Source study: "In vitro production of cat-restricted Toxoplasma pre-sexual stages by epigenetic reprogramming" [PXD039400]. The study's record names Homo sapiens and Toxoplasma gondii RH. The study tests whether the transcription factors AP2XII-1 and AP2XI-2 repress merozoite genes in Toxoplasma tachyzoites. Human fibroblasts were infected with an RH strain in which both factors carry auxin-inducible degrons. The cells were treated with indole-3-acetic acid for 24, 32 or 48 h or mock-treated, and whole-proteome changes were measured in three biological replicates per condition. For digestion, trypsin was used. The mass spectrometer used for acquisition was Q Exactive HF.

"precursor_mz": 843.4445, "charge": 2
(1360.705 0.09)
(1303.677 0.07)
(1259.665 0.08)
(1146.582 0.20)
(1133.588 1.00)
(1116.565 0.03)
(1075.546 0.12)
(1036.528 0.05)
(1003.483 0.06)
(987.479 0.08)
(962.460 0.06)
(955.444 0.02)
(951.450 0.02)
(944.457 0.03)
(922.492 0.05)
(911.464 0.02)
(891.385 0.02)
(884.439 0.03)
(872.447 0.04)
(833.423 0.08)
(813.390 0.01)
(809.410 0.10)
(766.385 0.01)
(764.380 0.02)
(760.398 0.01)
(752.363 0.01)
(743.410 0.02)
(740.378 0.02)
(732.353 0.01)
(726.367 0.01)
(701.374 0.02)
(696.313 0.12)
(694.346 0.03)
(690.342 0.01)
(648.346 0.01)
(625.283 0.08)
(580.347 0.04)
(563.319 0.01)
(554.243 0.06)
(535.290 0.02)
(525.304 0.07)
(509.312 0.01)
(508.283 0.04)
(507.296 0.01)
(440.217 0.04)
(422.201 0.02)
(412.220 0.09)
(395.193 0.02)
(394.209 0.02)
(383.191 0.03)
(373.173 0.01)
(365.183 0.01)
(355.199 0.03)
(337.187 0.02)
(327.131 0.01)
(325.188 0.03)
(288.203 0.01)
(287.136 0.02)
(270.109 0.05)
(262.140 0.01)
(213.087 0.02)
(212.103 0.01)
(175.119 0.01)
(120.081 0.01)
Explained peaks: y10 = 1133.588, y6 = 696.313, y7 = 809.410, a5 = 412.220, y5 = 625.283, y12 = 1303.677, y4 = 554.243, y9 = 1036.528, int. GPD = 270.109, y8 = 922.492, int. PNLLAA = 580.347, b5 = 440.217, int. LPN = 325.188, a4 = 355.199, y10-NH3 = 1116.565, b4 = 383.191, b6-H2O = 535.290, int. PD = 213.087, b8 = 764.380, b5-H2O = 422.201, int. PN = 212.103, b4-H2O = 365.183, y2 = 262.140, y3-H2O = 373.173, int. GPDG = 327.131
Assignment: LGPDGLPNLLAAYEDK (very strong, 99%)
Molecular formula: C76H120N18O25 | Calculated monoisotopic mass: 1684.8672 Da | Precursor mass error: +4.3 ppm | Matched intensity: 59% | Bond coverage: 10 of 15 | Source protein: Inosine triphosphate pyrophosphatase (BN1205_047150, B9QFY1) | Residues: 115-130 | Organism: Toxoplasma gondii | Precursor neutral mass: 1684.874 Da | Residues whose order the peaks leave open: L1-D4, Y13-E14, D15-K16